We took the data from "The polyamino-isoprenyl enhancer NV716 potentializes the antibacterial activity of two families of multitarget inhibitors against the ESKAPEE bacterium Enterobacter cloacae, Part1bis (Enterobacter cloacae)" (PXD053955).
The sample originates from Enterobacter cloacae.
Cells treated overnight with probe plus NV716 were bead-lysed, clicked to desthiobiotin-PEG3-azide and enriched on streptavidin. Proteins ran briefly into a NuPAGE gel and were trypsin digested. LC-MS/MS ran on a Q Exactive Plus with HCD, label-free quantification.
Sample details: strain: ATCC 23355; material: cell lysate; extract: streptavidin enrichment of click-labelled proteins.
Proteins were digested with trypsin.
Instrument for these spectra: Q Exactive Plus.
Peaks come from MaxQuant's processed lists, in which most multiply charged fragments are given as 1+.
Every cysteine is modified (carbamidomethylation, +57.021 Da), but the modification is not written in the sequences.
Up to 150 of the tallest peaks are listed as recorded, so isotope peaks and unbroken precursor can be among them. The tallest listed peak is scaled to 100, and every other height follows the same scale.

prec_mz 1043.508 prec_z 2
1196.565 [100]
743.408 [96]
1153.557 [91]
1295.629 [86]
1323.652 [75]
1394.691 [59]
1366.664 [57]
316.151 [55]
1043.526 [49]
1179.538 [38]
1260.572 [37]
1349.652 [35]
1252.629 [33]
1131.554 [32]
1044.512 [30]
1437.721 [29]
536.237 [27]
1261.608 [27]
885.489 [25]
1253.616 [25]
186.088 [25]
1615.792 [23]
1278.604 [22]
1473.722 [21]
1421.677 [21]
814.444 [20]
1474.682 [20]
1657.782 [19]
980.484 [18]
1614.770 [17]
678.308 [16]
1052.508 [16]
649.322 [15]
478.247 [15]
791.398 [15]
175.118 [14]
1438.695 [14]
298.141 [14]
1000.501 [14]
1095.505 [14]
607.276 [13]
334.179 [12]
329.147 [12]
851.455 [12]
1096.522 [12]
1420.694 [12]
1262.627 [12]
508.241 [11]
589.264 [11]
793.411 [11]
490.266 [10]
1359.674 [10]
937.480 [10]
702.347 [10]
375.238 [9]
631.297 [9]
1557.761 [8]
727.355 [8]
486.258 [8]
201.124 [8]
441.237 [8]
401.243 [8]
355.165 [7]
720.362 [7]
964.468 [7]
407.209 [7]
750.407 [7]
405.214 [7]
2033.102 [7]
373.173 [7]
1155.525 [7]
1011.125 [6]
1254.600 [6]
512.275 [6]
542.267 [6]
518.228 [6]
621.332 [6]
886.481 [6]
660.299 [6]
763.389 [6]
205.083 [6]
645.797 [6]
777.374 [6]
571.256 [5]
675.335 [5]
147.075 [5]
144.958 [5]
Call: LSDLGYAAVTDETTK[+43.0058]ATMR
Assignment confidence: 0.90
Modified residues: carbamylation on K15; Matched intensity: 37%; Bond coverage: 15 of 18; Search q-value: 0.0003; Protein match: Threonine synthase (thrC, A0A7H8UA91); Protein's organism: Enterobacter cloacae; Measured neutral mass: 2085.001 Da; Order taken from the database: L1-S2, T14-K15, T17-M18
Annotated peaks: 175.118 y1; 407.209 y3; 478.247 y4; 750.407 y6; 851.455 y7; 980.484 y8; 1095.505 y9; 1196.565 y10; 1295.629 y11; 1366.664 y12; 1437.721 y13; 1657.782 y15; 201.124 b2; 316.151 b3; 486.258 b5; 649.322 b6; 720.362 b7; 791.398 b8; 1179.538 y10-NH3; 1278.604 y11-NH3; 1349.652 y12-NH3; 675.335 y12-NH3 2+; 1420.694 y13-NH3; 298.141 b3-H2O; 702.347 b7-H2O; 334.179 internal-LGY; 373.173 internal-SDLG; 405.214 internal-LGYA